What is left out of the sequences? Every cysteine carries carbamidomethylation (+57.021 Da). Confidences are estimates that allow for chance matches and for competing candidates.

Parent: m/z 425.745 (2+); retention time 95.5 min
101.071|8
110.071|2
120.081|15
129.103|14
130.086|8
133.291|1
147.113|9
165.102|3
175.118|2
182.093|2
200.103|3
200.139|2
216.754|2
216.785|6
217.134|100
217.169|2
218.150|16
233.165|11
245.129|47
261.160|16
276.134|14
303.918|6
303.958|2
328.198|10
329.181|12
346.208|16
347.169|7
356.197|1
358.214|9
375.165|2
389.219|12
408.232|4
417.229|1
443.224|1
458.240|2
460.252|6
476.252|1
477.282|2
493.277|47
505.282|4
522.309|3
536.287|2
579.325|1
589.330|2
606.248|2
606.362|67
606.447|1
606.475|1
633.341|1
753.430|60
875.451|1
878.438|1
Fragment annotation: imm(Q) at 101.071 | imm(F) at 120.081 | y(1)-H2O at 129.103 | y(1)-NH3 at 130.086 | y(1) at 147.113 | int QA at 200.103 | y(2)-H2O at 200.139 | a(2) at 217.134 | y(2) at 218.150 | int FI-CO at 233.165 | b(2) at 245.129 | int FI at 261.160 | int FQ at 276.134 | y(3)-H2O at 328.198 | y(3)-NH3 at 329.181 | y(3) at 346.208 | int FQA at 347.169 | b(3) at 358.214 | int IFQ at 389.219 | int FIF at 408.232 | parent-NH3++ at 417.229 | y(4)-NH3 at 476.252 | y(4) at 493.277 | b(4) at 505.282 | int FIFQ at 536.287 | y(5)-NH3 at 589.330 | y(5) at 606.362 | b(5) at 633.341 | y(6) at 753.430
Likeliest peptide: PFIFQAK
Confidence in the match: 99%
Also possible: -
Mods: none
Theoretical neutral mass: 849.4749 Da
Share of listed intensity explained: 90%
Bond coverage: 6 of 6
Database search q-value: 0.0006
Protein: Collagen alpha-3(VI) chain (Col6a3, E9PWQ3)
Protein positions: 969-975
Residues whose order the peaks leave open: none

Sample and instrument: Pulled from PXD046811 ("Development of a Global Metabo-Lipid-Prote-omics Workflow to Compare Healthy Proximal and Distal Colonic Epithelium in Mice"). organism=Mus musculus. Recorded for this sample: genotype: wild type; health: healthy. The digestion used trypsin. Measured on Q Exactive HF-X (HCD).